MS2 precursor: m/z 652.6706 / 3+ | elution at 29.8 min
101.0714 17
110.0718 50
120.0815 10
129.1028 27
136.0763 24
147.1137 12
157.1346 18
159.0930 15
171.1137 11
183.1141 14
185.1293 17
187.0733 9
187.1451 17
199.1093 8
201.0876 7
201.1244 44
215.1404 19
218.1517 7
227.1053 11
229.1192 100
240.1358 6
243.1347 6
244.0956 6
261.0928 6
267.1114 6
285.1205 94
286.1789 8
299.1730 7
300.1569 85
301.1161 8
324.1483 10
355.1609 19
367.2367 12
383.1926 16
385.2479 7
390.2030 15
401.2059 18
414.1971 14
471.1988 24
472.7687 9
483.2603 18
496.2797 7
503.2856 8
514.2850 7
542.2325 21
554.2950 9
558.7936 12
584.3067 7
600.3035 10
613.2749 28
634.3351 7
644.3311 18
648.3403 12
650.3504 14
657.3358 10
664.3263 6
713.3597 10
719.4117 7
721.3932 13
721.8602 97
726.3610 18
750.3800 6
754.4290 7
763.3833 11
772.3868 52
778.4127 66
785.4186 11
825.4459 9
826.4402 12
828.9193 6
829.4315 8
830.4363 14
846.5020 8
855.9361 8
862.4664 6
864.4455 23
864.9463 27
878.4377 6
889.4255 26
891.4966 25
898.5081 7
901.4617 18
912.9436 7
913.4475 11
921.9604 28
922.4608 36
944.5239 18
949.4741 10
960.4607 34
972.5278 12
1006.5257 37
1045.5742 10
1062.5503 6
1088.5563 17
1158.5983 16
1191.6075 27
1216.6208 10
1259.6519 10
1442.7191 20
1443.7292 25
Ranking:
* IDALTPEQKAYLAAWHE 99%
Mods: none
Theoretical neutral mass: 1954.9789 Da
Precursor error: +5.7 ppm
Cleavages seen: 14 of 16
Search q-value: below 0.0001
Organism: Acididesulfobacillus acetoxydans
Precursor neutral mass: 1954.990 Da
Residues the ladder does not order: P6-E7, H16-E17
Annotated peaks:
* 101.0714 = immonium Q
* 110.0718 = immonium H
* 136.0763 = immonium Y
* 157.1346 = internal AL-CO
* 159.0930 = immonium W
* 185.1293 = internal AL
* 187.0733 = internal DA
* 187.1451 = internal LT-CO
* 199.1093 = internal TP
* 201.1244 = a2
* 215.1404 = internal LT
* 227.1053 = internal PE
* 229.1192 = b2
* 267.1114 = y2-H2O
* 285.1205 = y2
* 286.1789 = internal ALT
* 300.1569 = b3
* 324.1483 = internal WH
* 355.1609 = internal PEQ
* 401.2059 = internal DALT
* 471.1988 = y3
* 483.2603 = internal PEQK
* 496.2797 = b5-H2O
* 514.2850 = b5
* 542.2325 = y4
* 554.2950 = internal PEQKA
* 600.3035 = y10-NH3²⁺
* 613.2749 = y5
* 664.3263 = y11-H2O²⁺
* 721.8602 = y12²⁺
* 726.3610 = y6
* 763.3833 = y13-H2O²⁺
* 772.3868 = y13²⁺
* 828.9193 = y14²⁺
* 855.9361 = y15-NH3²⁺
* 864.4455 = y15²⁺
* 864.9463 = y15²⁺ iso1
* 889.4255 = y7
* 913.4475 = y16-NH3²⁺
* 921.9604 = y16²⁺
* 922.4608 = y16²⁺ iso1
* 960.4607 = y8
* 1088.5563 = y9
* 1216.6208 = y10
* 1442.7191 = y12
* 1443.7292 = y12 iso1
Probably co-isolated: IGQDLGAFLGGEK, 2+, precursor 652.85. Ions: y1 147.1137, b2 171.1137, b3 299.1730, y4 390.2030, b4 414.1971, y5 503.2856, b6 584.3067, y6 650.3504, y7 721.3932, y8 778.4127, y9 891.4966, y10 1006.5257, y12 1191.6075

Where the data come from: The material is from Acididesulfobacillus acetoxydans. The protease here was trypsin. Recorded with HCD fragmentation (instrument: Orbitrap Exploris 480).